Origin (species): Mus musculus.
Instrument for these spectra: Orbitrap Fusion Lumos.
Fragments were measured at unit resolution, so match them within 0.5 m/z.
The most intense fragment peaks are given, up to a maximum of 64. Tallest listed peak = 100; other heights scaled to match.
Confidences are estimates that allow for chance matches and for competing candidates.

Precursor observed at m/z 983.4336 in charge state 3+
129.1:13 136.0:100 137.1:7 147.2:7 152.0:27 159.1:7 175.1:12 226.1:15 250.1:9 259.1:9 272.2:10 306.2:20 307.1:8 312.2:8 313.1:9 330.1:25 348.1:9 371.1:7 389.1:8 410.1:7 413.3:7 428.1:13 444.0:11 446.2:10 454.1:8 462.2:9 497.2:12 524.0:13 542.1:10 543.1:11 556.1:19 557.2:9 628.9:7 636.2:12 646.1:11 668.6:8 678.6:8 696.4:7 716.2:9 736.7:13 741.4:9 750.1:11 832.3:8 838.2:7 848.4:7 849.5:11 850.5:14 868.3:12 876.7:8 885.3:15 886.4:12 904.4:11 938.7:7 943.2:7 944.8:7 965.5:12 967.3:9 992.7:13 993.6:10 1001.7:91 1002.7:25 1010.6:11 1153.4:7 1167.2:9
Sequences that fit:
1) VSDSESEDPPRPQASDSES(ph)EELPKPR - 0.40
2) VSDSESEDPPRPQASDS(ph)ESEELPKPR - 0.40
3) VSDSESEDPPRPQAS(ph)DSESEELPKPR - 0.05
Too few site-determining ions to place the modification firmly.
Protein: Protein IWS1 homolog (Iws1, Q8C1D8); Species: Mus musculus; Precursor neutral mass: 2947.279 Da
Fragment assignments, assuming the first: {"a2": 159.1, "y1": 175.1, "y2": 272.2, "b4-H2O": 371.1, "b4": 389.1, "y4": 497.2, "y16+++": 636.2, "y17+++": 668.6, "y12-H3PO4++": 678.6, "b7-H2O": 716.2, "b16++ or b8": 849.5, "y7-H2O or y23-H3PO4+++": 850.5, "y7": 868.3, "y16-H3PO4++": 904.4, "y18-H3PO4++ or y17++": 1001.7, "y10-H3PO4": 1153.4, "y21-H3PO4++": 1167.2}